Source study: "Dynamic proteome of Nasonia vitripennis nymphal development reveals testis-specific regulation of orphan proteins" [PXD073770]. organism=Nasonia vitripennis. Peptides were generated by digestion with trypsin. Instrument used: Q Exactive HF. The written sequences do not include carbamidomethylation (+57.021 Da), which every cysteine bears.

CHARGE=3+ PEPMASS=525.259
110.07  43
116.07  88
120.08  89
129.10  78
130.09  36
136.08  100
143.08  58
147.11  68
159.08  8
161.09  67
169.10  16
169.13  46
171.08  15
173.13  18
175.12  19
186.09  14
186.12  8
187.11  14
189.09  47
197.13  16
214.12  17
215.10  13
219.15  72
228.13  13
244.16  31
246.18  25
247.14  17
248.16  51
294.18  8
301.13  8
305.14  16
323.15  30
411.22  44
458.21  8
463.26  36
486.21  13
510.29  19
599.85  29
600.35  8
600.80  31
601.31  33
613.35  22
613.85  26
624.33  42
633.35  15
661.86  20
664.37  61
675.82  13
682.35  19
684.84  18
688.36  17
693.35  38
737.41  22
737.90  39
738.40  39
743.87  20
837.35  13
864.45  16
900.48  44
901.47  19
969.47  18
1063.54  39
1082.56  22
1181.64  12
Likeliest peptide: STGQHYYLNVYTK
How sure: high, 99%
Chemical formula: C72H104N18O22 | Monoisotopic mass: 1572.7573 Da | Matched intensity: 54% | Organism: Nasonia vitripennis | Precursor neutral mass: 1572.755 Da | Residues whose order the peaks leave open: G3-Q4
Annotation: 110.07 = Imm-H, 116.07 = y2-NH3(2+), 129.10 = y1-H2O, 130.09 = y1-NH3, 136.08 = Imm-Y, 147.11 = y1, 159.08 = internal TG, 161.09 = a2, 171.08 = b2-H2O, 186.09 = internal GQ, 186.12 = internal NV-CO, 189.09 = b2, 214.12 = internal NV, 228.13 = internal LN, 248.16 = y2, 301.13 = internal HY, 323.15 = internal GQH, 411.22 = y3, 486.21 = internal GQHY, 510.29 = y4, 600.80 = y9(2+), 601.31 = y9(2+) isotope, 624.33 = y5, 684.84 = y11-NH3(2+), 693.35 = y11(2+), 737.41 = y6, 743.87 = y12(2+), 837.35 = b7, 900.48 = y7, 1063.54 = y8